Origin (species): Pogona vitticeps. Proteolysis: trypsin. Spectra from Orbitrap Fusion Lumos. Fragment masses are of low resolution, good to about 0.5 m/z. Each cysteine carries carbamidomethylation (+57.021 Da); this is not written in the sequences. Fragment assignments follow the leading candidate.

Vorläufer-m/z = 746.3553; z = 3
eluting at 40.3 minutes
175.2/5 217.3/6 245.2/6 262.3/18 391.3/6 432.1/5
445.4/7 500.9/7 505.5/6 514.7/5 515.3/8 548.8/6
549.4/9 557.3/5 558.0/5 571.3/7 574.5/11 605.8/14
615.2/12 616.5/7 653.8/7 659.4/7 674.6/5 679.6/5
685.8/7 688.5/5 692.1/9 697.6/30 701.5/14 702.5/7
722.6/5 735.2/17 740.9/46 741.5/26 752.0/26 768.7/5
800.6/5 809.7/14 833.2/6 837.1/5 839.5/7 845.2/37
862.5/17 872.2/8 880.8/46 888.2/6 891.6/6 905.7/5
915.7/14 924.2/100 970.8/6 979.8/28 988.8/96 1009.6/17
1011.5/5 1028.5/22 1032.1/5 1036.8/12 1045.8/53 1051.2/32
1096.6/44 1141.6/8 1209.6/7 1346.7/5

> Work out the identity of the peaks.
175.2 = y1+ | 245.2 = b2-NH3+ | 262.3 = b2+ | 391.3 = b3+ | 445.4 = y4+ | 505.5 = y8++ | 548.8 = y9++ | 557.3 = y5-NH3+ | 571.3 = b10++ | 574.5 = y5+ | 615.2 = b11++ | 697.6 = y18+++ | 752.0 = y12++ | 768.7 = b13++ | 809.7 = y13++ | 845.2 = y14++ | 862.5 = y7+ | 880.8 = y15++ | 891.6 = b8+ | 924.2 = y16++ | 979.8 = y17-H2O++ | 988.8 = y17++ | 1009.6 = y8+ | 1011.5 = b9-NH3+ | 1028.5 = b9+ | 1032.1 = b18++ | 1036.8 = y18-H2O++ | 1045.8 = y18++ | 1096.6 = y9+ | 1141.6 = b10+ | 1209.6 = y10+ | 1346.7 = y11+

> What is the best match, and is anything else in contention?
FNESAADRHISFCKEQAAR, probability 99%